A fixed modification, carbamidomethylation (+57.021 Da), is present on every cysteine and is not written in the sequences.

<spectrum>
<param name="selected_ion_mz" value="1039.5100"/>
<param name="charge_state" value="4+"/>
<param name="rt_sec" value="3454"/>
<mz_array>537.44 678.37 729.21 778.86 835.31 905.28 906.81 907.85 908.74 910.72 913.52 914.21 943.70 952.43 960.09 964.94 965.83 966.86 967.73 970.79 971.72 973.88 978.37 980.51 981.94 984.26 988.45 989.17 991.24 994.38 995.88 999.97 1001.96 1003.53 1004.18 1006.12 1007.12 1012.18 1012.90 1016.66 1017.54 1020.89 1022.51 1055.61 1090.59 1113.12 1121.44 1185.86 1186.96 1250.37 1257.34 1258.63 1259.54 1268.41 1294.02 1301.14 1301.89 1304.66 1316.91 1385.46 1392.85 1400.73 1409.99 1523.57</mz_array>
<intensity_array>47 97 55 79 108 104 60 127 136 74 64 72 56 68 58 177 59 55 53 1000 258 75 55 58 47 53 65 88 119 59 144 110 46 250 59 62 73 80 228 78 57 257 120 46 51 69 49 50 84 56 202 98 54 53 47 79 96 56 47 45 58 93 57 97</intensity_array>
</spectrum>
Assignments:
678.37 b11++
991.24 y18-H2O++
999.97 y18++
1121.44 y20++
1400.73 y25++
Hits:
1. YILKDDILHDETVTQEDQGQGLEEKPVGEEDSQQLR, probability 90%
Mods: none
Formula: C176H280N48O68
Calculated mass: 4153.9928 Da
Mass error: +4.4 ppm
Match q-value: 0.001
Measured neutral mass: 4154.011 Da

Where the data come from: The digesting enzyme was trypsin. Note that fragmentation was by CID. Low-resolution MS/MS; allow 0.5 m/z on fragment masses.